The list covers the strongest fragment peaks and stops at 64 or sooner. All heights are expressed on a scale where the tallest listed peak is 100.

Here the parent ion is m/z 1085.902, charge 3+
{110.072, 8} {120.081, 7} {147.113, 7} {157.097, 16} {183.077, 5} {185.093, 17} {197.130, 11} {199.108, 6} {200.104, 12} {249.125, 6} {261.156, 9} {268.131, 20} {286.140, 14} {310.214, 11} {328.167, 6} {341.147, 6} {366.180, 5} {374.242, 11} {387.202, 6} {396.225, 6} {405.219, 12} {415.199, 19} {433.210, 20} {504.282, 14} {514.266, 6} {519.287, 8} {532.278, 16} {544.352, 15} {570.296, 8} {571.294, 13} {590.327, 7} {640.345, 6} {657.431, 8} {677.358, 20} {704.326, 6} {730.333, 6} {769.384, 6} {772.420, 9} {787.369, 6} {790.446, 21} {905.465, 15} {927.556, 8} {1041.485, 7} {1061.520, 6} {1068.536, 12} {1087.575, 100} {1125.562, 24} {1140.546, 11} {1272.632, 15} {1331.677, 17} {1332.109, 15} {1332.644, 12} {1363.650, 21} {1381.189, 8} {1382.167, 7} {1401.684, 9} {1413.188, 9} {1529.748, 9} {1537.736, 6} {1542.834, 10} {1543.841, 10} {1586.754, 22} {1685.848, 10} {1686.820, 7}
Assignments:
544.35  y5+
200.10  b2+
374.24  y3+
1543.84  y14+ isotope
1542.83  y14+
261.16  y2+
657.43  y6+
927.56  y9+
120.08  F immonium
147.11  y1+
769.38  b7+
396.23  b4+
640.35  b6+
183.08  b2-NH3+
Suggested sequence: AQPVIMEPIM[+15.9949]NVSVTSPNEFQGNVIGLLNK
Match probability: 85%
Modified residues: oxidation on M10
Taxon: Saccharomyces cerevisiae
Observed mass: 3254.684 Da
Order taken from the database: A1-Q2, P3-V4, I5-M6, P8-S16, P17-Q21, G22-V24, G26-L27
Likely co-fragmented peptide: SPTFVGDLTM[+15.9949]AHEGIVGGAEFGYDISAGSISR (3+), giving b2+ 185.09, b3+ 286.14, b4+ 433.21, y5+ 519.29, b5+ 532.28, y6+ 590.33, y7+ 677.36, b7+ 704.33, y8+ 790.45, y9+ 905.47, y10+ 1068.54, y11+ 1125.56, y12+ 1272.63, y16+ 1586.75

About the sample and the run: Organism(s): Saccharomyces cerevisiae. Sample details: material: mitochondria; genotype: fmp40 deletion; method: Orbitrap Exploris 480, DDA positive mode. Protease for the digest: trypsin. Frag. method: HCD.